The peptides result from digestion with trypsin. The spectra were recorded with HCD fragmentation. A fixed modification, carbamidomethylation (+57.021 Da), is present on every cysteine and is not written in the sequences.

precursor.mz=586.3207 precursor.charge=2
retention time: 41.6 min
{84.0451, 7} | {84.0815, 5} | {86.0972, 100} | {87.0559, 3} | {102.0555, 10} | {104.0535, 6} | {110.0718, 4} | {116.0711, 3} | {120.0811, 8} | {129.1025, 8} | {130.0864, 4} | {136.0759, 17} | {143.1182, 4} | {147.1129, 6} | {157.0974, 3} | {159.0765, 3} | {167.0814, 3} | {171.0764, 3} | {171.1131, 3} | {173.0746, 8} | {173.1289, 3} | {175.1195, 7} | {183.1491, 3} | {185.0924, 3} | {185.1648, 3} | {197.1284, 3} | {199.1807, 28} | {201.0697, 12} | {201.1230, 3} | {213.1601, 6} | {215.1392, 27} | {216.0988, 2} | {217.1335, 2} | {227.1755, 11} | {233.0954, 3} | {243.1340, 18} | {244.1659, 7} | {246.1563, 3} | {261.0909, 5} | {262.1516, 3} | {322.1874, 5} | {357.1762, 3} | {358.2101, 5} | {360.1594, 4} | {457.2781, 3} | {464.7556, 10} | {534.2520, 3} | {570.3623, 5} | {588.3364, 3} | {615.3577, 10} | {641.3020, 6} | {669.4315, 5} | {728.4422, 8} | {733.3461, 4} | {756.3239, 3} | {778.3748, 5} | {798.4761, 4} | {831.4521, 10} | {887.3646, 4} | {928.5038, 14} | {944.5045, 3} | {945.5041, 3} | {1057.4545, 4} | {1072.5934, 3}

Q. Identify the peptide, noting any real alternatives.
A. LEMEVIVNPK - fairly high

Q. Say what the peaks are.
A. 84.0451 -> imm E-H2O; 84.0815 -> imm K-NH3; 86.0972 -> imm L/I; 87.0559 -> imm N; 102.0555 -> imm E; 104.0535 -> imm M; 129.1025 -> y1-H2O; 130.0864 -> y1-NH3; 147.1129 -> y1; 215.1392 -> a2; 243.1340 -> b2; 244.1659 -> y2; 358.2101 -> y3; 360.1594 -> int(MEV); 457.2781 -> y4; 570.3623 -> y5; 669.4315 -> y6; 798.4761 -> y7

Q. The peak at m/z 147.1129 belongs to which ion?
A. m/z 147.1129: y1, the last residue (K), charge 1+.